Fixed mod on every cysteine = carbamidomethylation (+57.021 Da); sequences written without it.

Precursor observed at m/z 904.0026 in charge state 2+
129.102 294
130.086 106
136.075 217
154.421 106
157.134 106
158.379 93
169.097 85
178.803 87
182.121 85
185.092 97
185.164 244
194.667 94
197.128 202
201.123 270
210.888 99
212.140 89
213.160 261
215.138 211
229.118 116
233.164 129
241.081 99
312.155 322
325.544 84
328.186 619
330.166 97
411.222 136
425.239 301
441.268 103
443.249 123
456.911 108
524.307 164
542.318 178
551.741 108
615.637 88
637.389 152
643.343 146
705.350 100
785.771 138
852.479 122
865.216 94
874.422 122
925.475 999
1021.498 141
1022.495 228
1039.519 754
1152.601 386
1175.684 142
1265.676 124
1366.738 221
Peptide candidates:
1. VLDITLINPGQTFTFK (very high, 99%)
Calculated mass: 1805.9927 Da
Precursor error: -1.2 ppm
Bond coverage: 8 of 15
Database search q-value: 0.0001
Protein match: Deoxyribonuclease-2-alpha (dnase2, A0A671WFH6)
Protein positions: 289-304
Organism: Sparus aurata
Measured neutral mass: 1805.991 Da
Residues the ladder does not order: V1-L2, P9-Q11, T12-K16
Fragment assignments: 643.343 -> y5, 925.475 -> y8, 1039.519 -> y9, 1152.601 -> y10, 1265.676 -> y11, 1366.738 -> y12, 213.160 -> b2, 328.186 -> b3, 441.268 -> b4, 542.318 -> b5, 129.102 -> y1-H2O, 130.086 -> y1-NH3, 1021.498 -> y9-H2O, 1022.495 -> y9-NH3, 524.307 -> b5-H2O, 637.389 -> b6-H2O, 185.164 -> a2, 197.128 -> internal IT-H2O, 201.123 -> internal LD-CO, 215.138 -> internal IT, 229.118 -> internal LD, 312.155 -> internal DIT-H2O, 330.166 -> internal DIT, 443.249 -> internal LDIT

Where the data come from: The sample originates from Sparus aurata. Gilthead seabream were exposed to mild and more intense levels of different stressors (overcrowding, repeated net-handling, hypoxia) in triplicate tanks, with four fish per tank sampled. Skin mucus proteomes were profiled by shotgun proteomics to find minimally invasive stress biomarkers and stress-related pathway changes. Recorded for this sample: material: skin mucus; treatment: hypoxia. Proteins were subjected to digestion with trypsin. Tandem mass spectra were obtained on Q Exactive.